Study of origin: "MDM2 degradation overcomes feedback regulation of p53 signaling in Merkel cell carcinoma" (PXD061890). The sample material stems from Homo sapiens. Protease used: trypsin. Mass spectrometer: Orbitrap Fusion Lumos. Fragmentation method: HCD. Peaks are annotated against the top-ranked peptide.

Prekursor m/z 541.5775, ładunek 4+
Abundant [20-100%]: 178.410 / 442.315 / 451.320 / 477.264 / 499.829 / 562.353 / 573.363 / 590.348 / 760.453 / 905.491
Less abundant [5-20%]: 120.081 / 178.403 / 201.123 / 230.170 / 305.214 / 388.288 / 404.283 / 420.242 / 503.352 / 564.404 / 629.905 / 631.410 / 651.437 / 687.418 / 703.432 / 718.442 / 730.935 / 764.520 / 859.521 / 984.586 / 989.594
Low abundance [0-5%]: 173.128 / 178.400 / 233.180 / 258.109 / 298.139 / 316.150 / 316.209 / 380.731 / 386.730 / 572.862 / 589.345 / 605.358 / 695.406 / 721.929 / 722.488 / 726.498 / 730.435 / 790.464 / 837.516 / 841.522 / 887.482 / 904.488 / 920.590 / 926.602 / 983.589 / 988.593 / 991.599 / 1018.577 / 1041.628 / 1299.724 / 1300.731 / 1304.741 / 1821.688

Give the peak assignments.
451.320 (y1 +K[+304.2071]); 442.315 (y2++ +K[+304.2071]); 499.829 (y3++ +D); 573.363 (y4++ +F); 629.905 (y5++ +I); 687.418 (y6++ +D); 730.935 (y7++ +S); 420.242 (b1 +[+304.2071]-D); 477.264 (b2 +G); 590.348 (b3 +I); 703.432 (b4 +I); 790.464 (b5 +S); 905.491 (b6 +D); 1018.577 (b7 +I); 721.929 (y7-H2O++); 887.482 (b6-H2O); 562.353 (a3); 173.128 (int(IS-CO)); 201.123 (int(IS)); 298.139 (int(ISD-H2O)); 316.150 (int(ISD)); 695.406 (int(FDK[+304.2071])); 120.081 (imm(F)); 305.214 (intact tag)

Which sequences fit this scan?
#1 [+304.2071]-DGIISDIFDK[+304.2071]K[+304.2071] (prob. 0.99)

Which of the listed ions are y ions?
y1, y2, y3, y4, y5, y6 and y7.

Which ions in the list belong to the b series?
b1, b2, b3, b4, b5, b6 and b7.